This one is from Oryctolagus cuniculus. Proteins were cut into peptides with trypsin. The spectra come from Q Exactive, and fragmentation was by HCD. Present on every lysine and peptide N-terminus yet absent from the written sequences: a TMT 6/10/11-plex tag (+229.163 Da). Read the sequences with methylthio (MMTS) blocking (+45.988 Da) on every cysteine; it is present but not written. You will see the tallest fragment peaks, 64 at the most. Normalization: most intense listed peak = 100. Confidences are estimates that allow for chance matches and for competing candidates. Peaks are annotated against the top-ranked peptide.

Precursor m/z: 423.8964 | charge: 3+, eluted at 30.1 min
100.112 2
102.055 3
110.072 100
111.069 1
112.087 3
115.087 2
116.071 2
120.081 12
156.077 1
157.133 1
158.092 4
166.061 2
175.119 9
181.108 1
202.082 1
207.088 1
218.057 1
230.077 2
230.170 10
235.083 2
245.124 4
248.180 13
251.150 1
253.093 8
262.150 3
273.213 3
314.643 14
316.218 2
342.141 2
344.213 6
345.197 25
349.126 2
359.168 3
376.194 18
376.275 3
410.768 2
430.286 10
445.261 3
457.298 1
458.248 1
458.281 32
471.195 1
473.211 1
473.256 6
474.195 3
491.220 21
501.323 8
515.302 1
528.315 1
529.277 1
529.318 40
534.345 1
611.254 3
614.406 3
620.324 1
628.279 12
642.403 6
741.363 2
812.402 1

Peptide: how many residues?
9 residues long.

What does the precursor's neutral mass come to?
The value is 1268.667 Da, the product of (m/z − 1.00728) and 3.

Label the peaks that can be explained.
175.119 y1, 262.150 y2, 376.194 y3, 491.220 y4, 628.279 y5, 314.643 y5++, 741.363 y6, 812.402 y7, 345.197 b1, 458.281 b2, 529.318 b3, 642.403 b4, 158.092 y1-NH3, 245.124 y2-NH3, 359.168 y3-NH3, 473.211 y4-H2O, 474.195 y4-NH3, 611.254 y5-NH3, 430.286 a2, 501.323 a3, 614.406 a4, 202.082 internal NS, 230.077 internal DN, 251.150 internal IH, 253.093 internal HD, 110.072 immonium H, 112.087 immonium R-NH3, 230.170 intact tag

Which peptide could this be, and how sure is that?
- DLAIHDNSR, 99%

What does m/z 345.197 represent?
The annotation at m/z 345.197 is b1, which stands for the first residue (D), charge 1+.